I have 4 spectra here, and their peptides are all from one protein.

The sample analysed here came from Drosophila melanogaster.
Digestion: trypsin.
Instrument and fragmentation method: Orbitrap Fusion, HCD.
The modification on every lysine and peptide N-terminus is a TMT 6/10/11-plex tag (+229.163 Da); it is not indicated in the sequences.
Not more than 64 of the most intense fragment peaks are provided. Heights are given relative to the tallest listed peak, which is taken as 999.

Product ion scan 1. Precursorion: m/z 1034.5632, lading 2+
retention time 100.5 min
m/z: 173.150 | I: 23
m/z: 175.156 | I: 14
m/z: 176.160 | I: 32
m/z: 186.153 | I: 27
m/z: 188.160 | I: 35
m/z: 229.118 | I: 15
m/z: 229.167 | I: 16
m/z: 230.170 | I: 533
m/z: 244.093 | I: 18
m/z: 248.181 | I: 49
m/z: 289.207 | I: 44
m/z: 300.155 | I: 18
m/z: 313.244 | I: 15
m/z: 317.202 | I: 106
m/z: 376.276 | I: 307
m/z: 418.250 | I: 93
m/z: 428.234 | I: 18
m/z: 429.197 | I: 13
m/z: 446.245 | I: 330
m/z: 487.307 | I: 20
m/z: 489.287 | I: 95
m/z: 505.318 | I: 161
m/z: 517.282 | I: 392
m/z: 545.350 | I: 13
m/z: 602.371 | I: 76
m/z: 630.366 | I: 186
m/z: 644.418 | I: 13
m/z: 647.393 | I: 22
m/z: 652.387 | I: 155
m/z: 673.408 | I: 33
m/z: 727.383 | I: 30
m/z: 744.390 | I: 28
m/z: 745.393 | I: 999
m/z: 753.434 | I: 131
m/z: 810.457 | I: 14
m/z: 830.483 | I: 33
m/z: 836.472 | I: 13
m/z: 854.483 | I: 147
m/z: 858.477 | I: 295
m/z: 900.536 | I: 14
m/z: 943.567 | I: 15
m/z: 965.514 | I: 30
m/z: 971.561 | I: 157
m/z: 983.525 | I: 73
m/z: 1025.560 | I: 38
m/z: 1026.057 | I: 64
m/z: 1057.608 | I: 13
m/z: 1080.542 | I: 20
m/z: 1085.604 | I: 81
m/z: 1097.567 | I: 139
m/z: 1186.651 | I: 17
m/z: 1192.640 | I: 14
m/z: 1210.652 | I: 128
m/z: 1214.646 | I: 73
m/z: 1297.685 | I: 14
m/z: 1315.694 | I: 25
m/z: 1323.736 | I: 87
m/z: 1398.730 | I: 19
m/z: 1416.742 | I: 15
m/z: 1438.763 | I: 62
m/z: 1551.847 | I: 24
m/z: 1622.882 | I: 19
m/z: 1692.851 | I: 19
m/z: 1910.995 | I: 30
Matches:
  SEAIDILNETTFEK: 0.99
Peak labels: 376.28 [y1], 505.32 [y2], 652.39 [y3], 753.43 [y4], 854.48 [y5], 983.53 [y6], 1097.57 [y7], 1210.65 [y8], 1323.74 [y9], 1438.76 [y10], 1551.85 [y11], 1622.88 [y12], 317.20 [b1], 446.25 [b2], 517.28 [b3], 630.37 [b4], 745.39 [b5], 858.48 [b6], 971.56 [b7], 1085.60 [b8], 1214.65 [b9], 1315.69 [b10], 1416.74 [b11], 1692.85 [b13], 487.31 [y2-H2O], 836.47 [y5-H2O], 965.51 [y6-H2O], 1080.54 [y7-NH3], 1192.64 [y8-H2O], 428.23 [b2-H2O], 727.38 [b5-H2O], 1297.69 [b10-H2O], 1398.73 [b11-H2O], 289.21 [a1], 418.25 [a2], 489.29 [a3], 602.37 [a4], 830.48 [a6], 943.57 [a7], 1057.61 [a8], 1186.65 [a9], 1025.56 [p-H2O^2], 1026.06 [p-NH3^2], 229.12 [internal ID], 244.09 [internal NE], 300.16 [internal AID], 429.20 [internal EAID], 230.17 [cleaved tag]

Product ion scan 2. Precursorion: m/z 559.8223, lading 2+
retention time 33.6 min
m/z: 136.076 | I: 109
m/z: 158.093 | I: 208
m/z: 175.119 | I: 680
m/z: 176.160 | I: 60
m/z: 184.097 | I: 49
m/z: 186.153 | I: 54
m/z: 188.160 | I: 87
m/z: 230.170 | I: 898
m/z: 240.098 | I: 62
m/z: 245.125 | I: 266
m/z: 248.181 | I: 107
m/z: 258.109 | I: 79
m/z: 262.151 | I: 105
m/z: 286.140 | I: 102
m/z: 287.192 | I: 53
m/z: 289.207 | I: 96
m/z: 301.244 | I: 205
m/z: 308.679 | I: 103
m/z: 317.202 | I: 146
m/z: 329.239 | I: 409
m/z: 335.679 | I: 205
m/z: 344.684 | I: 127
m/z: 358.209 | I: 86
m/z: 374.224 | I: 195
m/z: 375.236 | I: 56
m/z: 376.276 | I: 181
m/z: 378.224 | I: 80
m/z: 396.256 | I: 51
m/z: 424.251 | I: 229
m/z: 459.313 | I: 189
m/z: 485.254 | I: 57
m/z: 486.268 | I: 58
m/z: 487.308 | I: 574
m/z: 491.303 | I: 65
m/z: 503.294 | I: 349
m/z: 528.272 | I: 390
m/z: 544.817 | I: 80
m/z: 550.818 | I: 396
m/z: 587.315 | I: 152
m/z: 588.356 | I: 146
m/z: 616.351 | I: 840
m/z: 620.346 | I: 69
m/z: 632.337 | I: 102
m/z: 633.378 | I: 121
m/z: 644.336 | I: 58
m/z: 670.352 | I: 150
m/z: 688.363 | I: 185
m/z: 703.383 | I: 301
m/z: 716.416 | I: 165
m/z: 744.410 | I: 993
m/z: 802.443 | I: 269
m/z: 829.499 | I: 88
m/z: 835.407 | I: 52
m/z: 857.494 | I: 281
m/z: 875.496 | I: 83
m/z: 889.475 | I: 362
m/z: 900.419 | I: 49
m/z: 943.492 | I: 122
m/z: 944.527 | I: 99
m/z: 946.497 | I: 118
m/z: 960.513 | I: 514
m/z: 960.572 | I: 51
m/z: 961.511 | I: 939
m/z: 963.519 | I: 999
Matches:
  SGIEQLSR: 0.99
Peak labels: 175.12 [y1], 262.15 [y2], 375.24 [y3], 503.29 [y4], 632.34 [y5], 802.44 [y7], 317.20 [b1], 374.22 [b2], 487.31 [b3], 616.35 [b4], 744.41 [b5], 857.49 [b6], 944.53 [b7], 158.09 [y1-NH3], 245.13 [y2-NH3], 358.21 [y3-NH3], 486.27 [y4-NH3], 289.21 [a1], 459.31 [a3], 588.36 [a4], 716.42 [a5], 829.50 [a6], 550.82 [p-H2O^2], 240.10 [internal EQ-H2O], 258.11 [internal EQ], 230.17 [cleaved tag]

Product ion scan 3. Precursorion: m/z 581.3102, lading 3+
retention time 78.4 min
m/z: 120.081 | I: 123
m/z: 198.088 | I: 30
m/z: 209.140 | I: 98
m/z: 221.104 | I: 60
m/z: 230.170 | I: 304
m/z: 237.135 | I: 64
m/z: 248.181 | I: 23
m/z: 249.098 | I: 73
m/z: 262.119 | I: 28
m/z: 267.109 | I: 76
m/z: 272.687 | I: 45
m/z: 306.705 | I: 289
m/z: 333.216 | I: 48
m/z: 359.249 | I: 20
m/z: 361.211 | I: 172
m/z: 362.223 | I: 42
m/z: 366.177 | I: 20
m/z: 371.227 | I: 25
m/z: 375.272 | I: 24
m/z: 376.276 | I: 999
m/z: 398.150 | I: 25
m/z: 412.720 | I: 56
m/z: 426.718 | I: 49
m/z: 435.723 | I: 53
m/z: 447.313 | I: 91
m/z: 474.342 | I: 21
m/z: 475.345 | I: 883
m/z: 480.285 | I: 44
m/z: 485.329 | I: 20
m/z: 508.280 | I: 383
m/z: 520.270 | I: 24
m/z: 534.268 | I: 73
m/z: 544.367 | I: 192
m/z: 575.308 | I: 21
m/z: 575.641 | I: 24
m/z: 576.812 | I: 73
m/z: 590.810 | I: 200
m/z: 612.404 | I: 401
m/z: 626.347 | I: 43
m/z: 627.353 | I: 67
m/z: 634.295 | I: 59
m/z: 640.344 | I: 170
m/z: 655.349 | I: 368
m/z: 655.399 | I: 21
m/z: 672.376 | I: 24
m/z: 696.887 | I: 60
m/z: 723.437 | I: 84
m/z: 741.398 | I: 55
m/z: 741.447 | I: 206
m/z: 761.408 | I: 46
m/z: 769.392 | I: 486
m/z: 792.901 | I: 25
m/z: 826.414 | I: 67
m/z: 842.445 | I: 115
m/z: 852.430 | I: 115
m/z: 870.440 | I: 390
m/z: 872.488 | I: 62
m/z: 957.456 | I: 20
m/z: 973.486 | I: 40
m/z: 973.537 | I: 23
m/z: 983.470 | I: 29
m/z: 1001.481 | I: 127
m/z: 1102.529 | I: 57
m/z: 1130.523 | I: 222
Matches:
  MFFNTMEHVK: 0.99
Peak labels: 376.28 [y1], 475.35 [y2], 612.40 [y3], 306.71 [y3^2], 741.45 [y4], 371.23 [y4^2], 872.49 [y5], 973.54 [y6], 361.21 [b1], 508.28 [b2], 655.35 [b3], 769.39 [b4], 870.44 [b5], 1001.48 [b6], 1130.52 [b7], 634.30 [b8^2], 359.25 [y1-NH3], 723.44 [y4-H2O], 362.22 [y4-H2O^2], 852.43 [b5-H2O], 983.47 [b6-H2O], 333.22 [a1], 480.29 [a2], 627.35 [a3], 741.40 [a4], 842.45 [a5], 973.49 [a6], 1102.53 [a7], 575.31 [p-H2O^3], 575.64 [p-NH3^3], 209.14 [internal HV-CO], 237.14 [internal HV], 249.10 [internal EH-H2O], 262.12 [internal FN], 267.11 [internal EH], 366.18 [internal EHV], 398.15 [internal MEH], 120.08 [F immonium], 230.17 [cleaved tag]

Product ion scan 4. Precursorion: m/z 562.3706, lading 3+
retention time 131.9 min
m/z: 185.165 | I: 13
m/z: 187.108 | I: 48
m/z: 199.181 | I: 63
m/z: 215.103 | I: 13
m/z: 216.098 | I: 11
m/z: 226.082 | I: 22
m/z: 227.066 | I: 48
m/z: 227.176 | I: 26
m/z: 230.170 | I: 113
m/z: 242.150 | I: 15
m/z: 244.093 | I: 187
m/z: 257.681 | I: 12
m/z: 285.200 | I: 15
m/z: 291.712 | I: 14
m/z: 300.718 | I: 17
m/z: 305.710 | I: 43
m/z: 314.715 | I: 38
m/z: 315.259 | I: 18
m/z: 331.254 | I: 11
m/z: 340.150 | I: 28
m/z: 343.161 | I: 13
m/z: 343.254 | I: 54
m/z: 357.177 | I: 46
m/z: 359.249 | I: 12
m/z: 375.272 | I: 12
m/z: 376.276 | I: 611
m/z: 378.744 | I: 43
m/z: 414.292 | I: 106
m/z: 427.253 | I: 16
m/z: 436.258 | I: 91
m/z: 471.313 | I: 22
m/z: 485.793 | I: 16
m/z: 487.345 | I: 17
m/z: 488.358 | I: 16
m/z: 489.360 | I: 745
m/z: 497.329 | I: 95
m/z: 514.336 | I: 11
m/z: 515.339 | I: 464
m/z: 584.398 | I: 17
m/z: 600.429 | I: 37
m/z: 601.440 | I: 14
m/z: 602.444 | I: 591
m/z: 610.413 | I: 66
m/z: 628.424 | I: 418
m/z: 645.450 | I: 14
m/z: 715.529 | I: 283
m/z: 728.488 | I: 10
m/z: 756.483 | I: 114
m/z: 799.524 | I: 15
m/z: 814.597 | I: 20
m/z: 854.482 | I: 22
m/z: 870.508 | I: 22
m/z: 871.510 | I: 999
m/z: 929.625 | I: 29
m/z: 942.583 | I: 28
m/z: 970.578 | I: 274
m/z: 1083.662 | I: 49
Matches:
  LATIQDVILLK: 0.99
Peak labels: 376.28 [y1], 489.36 [y2], 602.44 [y3], 715.53 [y4], 814.60 [y5], 929.63 [y6], 343.25 [b1], 414.29 [b2], 515.34 [b3], 628.42 [b4], 756.48 [b5], 871.51 [b6], 970.58 [b7], 1083.66 [b8], 359.25 [y1-NH3], 497.33 [b3-H2O], 610.41 [b4-H2O], 854.48 [b6-NH3], 315.26 [a1], 487.35 [a3], 600.43 [a4], 728.49 [a5], 942.58 [a7], 187.11 [internal DV-CO], 199.18 [internal IL-CO], 215.10 [internal DV], 216.10 [internal QD-CO], 227.18 [internal IL], 242.15 [internal IQ], 244.09 [internal QD], 343.16 [internal QDV], 357.18 [internal IQD], 230.17 [cleaved tag]

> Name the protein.
Muscle-specific protein 300 kDa (Msp300, M9MRD1).